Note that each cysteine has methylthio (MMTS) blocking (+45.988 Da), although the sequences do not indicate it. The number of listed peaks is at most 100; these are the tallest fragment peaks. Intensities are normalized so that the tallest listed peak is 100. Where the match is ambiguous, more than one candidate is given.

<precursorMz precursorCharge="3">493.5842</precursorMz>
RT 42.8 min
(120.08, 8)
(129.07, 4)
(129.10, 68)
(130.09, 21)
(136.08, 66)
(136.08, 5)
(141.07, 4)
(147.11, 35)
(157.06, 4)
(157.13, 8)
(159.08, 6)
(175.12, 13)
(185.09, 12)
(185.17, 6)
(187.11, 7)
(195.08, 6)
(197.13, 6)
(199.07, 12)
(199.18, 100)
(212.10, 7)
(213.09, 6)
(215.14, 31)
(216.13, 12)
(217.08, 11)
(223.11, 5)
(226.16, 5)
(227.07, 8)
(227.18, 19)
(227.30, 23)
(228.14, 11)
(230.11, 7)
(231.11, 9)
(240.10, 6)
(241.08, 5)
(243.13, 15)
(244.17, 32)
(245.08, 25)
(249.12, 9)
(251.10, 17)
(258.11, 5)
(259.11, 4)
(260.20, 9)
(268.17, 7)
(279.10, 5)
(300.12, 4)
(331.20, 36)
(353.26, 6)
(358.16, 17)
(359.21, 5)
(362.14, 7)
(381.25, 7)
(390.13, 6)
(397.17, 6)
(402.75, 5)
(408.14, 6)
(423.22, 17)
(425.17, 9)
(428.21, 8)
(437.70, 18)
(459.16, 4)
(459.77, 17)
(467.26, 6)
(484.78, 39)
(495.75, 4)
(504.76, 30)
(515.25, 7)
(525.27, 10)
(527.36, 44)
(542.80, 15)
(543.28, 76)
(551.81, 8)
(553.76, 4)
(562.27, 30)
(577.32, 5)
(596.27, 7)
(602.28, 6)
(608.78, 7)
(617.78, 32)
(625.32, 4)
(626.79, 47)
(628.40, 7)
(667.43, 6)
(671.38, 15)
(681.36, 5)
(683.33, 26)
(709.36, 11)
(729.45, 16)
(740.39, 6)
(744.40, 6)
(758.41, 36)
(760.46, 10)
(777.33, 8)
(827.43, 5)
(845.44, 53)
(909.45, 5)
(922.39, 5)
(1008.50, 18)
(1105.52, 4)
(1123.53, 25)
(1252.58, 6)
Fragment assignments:
147.11: y(1) +K
244.17: y(2) +P
331.20: y(3) +S
543.28: y(5) +PD
671.38: y(6) +K
758.41: y(7) +S
845.44: y(8) +S
423.22: y(8)++
1008.50: y(9) +Y
504.76: y(9)++
1123.53: y(10) +D
562.27: y(10)++
1252.58: y(11) +E
626.79: y(11)++
683.33: y(12)++ +L
227.18: b(2) +LL
129.10: y(1)-H2O
130.09: y(1)-NH3
226.16: y(2)-H2O
428.21: y(4)-H2O
525.27: y(5)-H2O
740.39: y(7)-H2O
827.43: y(8)-H2O
495.75: y(9)-H2O++
1105.52: y(10)-H2O
553.76: y(10)-NH3++
617.78: y(11)-H2O++
199.18: a(2)
185.09: int SP
213.09: int PD
215.14: int LE-CO
216.13: int SK
217.08: int ED-CO
223.11: int YS-CO
227.07: int ED-H2O
243.13: int LE
245.08: int ED
251.10: int YS
279.10: int DY
300.12: int PDS
358.16: int LED
390.13: int EDY-H2O
397.17: int PDSP
408.14: int EDY
136.08: Y immonium
Proposed peptide: LLEDYSSKPDSPK
Conf.: secure
Monoisotopic mass: 1477.7300 Da | Explained intensity: 67% | Bonds covered: 11 of 12 | Stretches of unproven order: P9-D10

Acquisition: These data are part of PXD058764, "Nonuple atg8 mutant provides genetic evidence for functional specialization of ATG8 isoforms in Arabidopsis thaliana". Material from Arabidopsis thaliana was analysed. The protease here was trypsin. Acquisition: HCD on Orbitrap Exploris 480.